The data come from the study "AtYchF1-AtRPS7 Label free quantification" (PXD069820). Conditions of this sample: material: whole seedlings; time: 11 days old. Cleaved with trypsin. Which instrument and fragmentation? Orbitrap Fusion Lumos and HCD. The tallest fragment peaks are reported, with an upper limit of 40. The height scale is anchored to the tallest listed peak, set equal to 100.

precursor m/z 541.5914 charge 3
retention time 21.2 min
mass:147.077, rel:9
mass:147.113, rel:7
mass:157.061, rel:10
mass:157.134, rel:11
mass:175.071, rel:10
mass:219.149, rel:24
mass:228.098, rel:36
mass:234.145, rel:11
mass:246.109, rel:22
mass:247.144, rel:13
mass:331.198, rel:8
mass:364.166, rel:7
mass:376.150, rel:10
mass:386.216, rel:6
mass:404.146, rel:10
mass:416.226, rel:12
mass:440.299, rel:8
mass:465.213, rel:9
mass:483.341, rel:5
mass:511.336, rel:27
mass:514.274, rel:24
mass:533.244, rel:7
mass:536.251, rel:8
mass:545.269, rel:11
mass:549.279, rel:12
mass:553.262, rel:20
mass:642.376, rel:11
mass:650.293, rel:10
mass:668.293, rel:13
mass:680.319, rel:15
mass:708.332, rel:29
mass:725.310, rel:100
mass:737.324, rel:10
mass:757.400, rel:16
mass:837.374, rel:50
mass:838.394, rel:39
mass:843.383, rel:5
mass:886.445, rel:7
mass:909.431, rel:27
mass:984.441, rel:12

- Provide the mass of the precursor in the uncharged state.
  1621.752 Da; that is (m/z − 1.00728) times 3.

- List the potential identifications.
  RGILAMDESNATC(cam)GK [0.99]

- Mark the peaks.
  511.336 -> b5 | 757.400 -> b7 | 642.376 -> b6 | 737.324 -> y7 | 650.293 -> y6 | 465.213 -> y4 | 440.299 -> b4 | 536.251 -> y5 | 886.445 -> b8 | 147.113 -> y1 | 364.166 -> y3 | 483.341 -> a5

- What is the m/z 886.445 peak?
  Identity of m/z 886.445: b8 - the first 8 residues (RGILAMDE), charge 1+.

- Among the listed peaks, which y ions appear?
  y1, y3, y4, y5, y6 and y7.

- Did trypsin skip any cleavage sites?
  No cut occurred after R1, so the count is 1.

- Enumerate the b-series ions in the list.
  b4, b5, b6, b7 and b8.